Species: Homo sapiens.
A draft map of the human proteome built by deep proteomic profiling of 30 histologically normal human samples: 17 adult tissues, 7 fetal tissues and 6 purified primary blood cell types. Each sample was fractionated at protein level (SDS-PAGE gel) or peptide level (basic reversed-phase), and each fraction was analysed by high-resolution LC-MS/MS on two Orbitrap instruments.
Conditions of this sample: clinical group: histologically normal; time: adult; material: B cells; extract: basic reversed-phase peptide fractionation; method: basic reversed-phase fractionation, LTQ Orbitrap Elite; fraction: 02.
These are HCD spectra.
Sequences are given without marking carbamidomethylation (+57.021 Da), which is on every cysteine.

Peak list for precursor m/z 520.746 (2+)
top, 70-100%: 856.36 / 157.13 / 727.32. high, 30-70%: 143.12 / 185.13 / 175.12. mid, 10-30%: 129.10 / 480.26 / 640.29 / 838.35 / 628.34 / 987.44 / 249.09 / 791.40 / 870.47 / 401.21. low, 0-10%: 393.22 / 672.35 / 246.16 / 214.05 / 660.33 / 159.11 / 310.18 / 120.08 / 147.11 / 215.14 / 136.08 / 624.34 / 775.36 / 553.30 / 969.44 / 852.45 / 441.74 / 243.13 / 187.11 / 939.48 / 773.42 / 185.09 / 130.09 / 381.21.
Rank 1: ALESCSFAR 0.99
Molecular formula: C43H69N13O15S
Monoisotopic mass: 1039.4757 Da
Share of listed intensity explained: 62%
Protein: Ran GTPase-activating protein 1 (RANGAP1, P46060)
Species: Homo sapiens
Measured neutral mass: 1039.477 Da
Residues whose order the peaks leave open: none
Ions assigned:
856.36	y7
157.13	a2
727.32	y6
185.13	b2
175.12	y1
480.26	y4
640.29	y5
838.35	y7-H2O
393.22	y3
246.16	y2
120.08	immonium F
215.14	internal LE-CO
969.44	y8
243.13	internal LE